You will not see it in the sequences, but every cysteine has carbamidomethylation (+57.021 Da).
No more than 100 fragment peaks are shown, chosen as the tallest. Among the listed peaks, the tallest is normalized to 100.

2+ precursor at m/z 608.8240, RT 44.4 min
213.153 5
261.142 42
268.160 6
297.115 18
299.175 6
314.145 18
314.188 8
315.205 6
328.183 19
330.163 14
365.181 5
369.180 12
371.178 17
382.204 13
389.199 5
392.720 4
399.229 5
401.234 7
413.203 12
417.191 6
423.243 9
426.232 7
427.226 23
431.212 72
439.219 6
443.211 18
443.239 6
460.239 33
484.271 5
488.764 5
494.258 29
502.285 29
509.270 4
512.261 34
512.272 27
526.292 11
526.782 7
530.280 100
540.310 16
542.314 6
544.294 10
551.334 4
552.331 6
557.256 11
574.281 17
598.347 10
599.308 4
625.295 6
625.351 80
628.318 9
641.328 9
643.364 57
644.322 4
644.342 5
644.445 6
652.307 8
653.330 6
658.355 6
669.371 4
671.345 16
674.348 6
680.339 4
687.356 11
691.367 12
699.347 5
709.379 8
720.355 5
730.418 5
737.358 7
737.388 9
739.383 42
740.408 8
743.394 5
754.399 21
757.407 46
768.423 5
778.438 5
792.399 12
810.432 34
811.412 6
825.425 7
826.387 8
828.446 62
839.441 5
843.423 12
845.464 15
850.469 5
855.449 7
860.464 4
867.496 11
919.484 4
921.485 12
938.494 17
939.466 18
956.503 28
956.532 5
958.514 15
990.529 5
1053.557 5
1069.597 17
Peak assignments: 261.142 -> y2 +LE, 389.199 -> y3 +Q, 460.239 -> y4 +A, 574.281 -> y5 +N, 431.212 -> b4, 530.280 -> b5 +V, 643.364 -> b6 +L, 757.407 -> b7 +N, 828.446 -> b8 +A, 956.503 -> b9 +Q, 443.211 -> y4-NH3, 557.256 -> y5-NH3, 768.423 -> y7-H2O, 413.203 -> b4-H2O, 512.272 -> b5-H2O, 625.351 -> b6-H2O, 810.432 -> b8-H2O, 811.412 -> b8-NH3, 938.494 -> b9-H2O, 939.466 -> b9-NH3, 502.285 -> a5, 314.145 -> int(NAQ), 328.183 -> int(LDV), 330.163 -> int(TLD), 427.226 -> int(LNAQ)
Peptide: TTLDVLNAQLE (99%)
Mods: none; Theoretical neutral mass: 1215.6347 Da; Precursor mass error: -1.0 ppm; Cleavages seen: 6 of 10; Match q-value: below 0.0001; Observed mass: 1215.633 Da; Order not shown by the fragments: T1-D4, L10-E11

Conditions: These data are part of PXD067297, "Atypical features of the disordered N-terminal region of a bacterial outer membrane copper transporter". The material is from Caulobacter vibrioides NA1000. The proteins had been digested by trypsin. MS/MS acquired on timsTOF Pro.